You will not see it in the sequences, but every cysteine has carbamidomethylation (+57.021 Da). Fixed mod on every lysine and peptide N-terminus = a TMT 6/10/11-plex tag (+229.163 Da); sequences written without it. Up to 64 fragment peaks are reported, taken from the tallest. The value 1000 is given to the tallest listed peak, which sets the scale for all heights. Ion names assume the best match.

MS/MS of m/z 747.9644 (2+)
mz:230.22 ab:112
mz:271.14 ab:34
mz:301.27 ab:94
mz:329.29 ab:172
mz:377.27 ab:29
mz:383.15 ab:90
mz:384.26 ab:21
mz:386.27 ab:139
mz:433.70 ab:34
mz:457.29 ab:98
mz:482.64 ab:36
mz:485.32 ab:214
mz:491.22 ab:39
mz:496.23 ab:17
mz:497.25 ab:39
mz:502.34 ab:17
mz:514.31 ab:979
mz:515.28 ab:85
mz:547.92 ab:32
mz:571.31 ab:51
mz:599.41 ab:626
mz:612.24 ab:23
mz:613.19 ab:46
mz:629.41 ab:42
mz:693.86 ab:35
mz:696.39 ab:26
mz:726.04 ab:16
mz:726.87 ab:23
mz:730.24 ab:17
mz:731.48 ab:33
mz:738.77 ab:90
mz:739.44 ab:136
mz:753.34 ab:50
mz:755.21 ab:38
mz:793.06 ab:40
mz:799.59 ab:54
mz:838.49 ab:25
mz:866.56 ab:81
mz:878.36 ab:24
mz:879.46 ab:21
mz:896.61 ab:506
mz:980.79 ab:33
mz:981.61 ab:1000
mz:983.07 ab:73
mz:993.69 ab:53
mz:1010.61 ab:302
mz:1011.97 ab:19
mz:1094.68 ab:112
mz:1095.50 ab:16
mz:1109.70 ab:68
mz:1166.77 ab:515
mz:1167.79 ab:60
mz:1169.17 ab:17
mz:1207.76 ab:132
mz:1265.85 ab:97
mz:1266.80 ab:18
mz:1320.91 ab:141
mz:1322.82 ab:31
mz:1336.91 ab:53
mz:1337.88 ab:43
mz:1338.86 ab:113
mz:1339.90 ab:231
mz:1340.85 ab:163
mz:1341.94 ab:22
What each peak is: [(514.31, "y4"), (629.41, "y5 +D"), (799.59, "y7 +GI"), (896.61, "y8 +P"), (1010.61, "y9 +N"), (1109.70, "y10 +V"), (1166.77, "y11 +G"), (329.29, "b1 +V"), (386.27, "b2 +G"), (485.32, "b3 +V"), (599.41, "b4 +N"), (696.39, "b5 +P"), (753.34, "b6 +G"), (866.56, "b7 +I"), (981.61, "b8 +D"), (1094.68, "b9 +L"), (1207.76, "b10 +L"), (1320.91, "b11 +L"), (271.14, "y2-NH3"), (993.69, "y9-NH3"), (301.27, "a1"), (457.29, "a3"), (571.31, "a4"), (838.49, "a7"), (738.77, "precursor-H2O²⁺"), (515.28, "y4 M+1"), (1095.50, "b9 M+1"), (1167.79, "y11 M+1")]
Leading candidate: VGVNPGIDLLLR (99%)
Modifications: only the fixed ones
Molecular formula: C65[13C]4H120N17[15N]O18
Monoisotopic mass: 1493.9133 Da
Precursor error: +0.7 ppm
Matched intensity: 76%
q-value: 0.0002
From protein: ARM repeat superfamily protein (PAPYR_868, A0ABQ8UY07)
Residues: 308-319
Observed mass: 1493.914 Da
Order taken from the database: none

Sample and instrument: Sample from Paratrimastix pyriformis. Conditions of this sample: material: cells; tmt channels: differential centrifugation subcellular fractions (LOPIT). Digestion was done with trypsin. Tandem mass spectra were obtained on Orbitrap Fusion by means of CID fragmentation. Fragment masses are of low resolution, good to about 0.5 m/z.